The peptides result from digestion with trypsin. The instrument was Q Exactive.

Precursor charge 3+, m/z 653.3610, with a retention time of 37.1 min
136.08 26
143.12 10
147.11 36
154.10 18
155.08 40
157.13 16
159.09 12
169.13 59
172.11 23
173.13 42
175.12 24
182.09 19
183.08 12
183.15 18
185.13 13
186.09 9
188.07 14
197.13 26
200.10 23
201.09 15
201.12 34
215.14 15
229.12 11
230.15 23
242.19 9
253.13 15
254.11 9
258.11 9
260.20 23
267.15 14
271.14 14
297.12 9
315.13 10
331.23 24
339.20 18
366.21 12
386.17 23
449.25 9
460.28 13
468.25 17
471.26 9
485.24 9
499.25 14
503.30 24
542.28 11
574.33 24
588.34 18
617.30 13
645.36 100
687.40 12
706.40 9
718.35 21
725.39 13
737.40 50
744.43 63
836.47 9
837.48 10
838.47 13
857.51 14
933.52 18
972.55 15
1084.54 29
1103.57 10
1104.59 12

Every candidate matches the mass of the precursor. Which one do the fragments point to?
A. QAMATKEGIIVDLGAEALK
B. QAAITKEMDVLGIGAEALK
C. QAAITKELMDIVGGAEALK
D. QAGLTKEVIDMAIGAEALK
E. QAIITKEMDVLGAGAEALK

C, sequence QAAITKELMDIVGGAEALK.

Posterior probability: 99%
Fragment ions: 147.11 (y1); 157.13 (AI-CO internal); 172.11 (a2); 182.09 (b2-H2O); 183.08 (b2-NH3); 185.13 (AI internal); 186.09 (GGA internal); 197.13 (IT-H2O internal); 200.10 (b2); 201.09 (AE internal); 201.12 (DI-CO internal); 215.14 (IT internal); 229.12 (DI internal); 230.15 (TK internal); 242.19 (y2-H2O); 253.13 (b3-H2O); 254.11 (b3-NH3); 258.11 (GAE internal); 260.20 (y2); 271.14 (b3); 315.13 (GGAE internal); 331.23 (y3); 366.21 (b4-H2O); 460.28 (y4); 468.25 (b5-NH3); 542.28 (b10-H2O++); 588.34 (y6); 645.36 (y7); 725.39 (b7-NH3); 744.43 (y8); 838.47 (b8-NH3); 857.51 (y9); 972.55 (y10); 1084.54 (b10-NH3); 1103.57 (y11)